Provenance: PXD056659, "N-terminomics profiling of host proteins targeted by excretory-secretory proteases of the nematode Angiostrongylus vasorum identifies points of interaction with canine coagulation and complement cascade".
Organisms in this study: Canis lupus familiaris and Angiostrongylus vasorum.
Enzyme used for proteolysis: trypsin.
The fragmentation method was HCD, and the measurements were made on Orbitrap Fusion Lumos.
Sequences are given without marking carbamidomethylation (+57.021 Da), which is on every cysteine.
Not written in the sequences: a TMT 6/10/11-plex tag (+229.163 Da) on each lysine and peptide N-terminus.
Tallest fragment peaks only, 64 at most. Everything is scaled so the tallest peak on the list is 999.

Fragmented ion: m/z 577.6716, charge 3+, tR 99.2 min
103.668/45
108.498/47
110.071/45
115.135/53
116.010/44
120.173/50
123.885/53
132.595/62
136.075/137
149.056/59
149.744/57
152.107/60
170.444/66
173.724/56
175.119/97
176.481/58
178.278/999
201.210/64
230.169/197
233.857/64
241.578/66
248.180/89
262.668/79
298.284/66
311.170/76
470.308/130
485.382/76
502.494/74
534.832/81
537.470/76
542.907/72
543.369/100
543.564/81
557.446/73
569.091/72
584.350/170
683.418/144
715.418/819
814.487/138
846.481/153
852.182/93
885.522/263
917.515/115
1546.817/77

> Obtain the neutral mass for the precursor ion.
1729.993 Da, found by subtracting 1.00728 from the m/z and multiplying the difference by 3.

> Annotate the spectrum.
175.12 = y1; 470.31 = y4; 584.35 = y5; 683.42 = y6; 846.48 = y7; 917.52 = y8; 543.37 = b3; 715.42 = b5; 814.49 = b6; 885.52 = b7; 311.17 = VNP internal; 136.08 = immonium Y; 230.17 = tag ion

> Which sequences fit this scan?
LSLGDVAYVNPVVR, 99%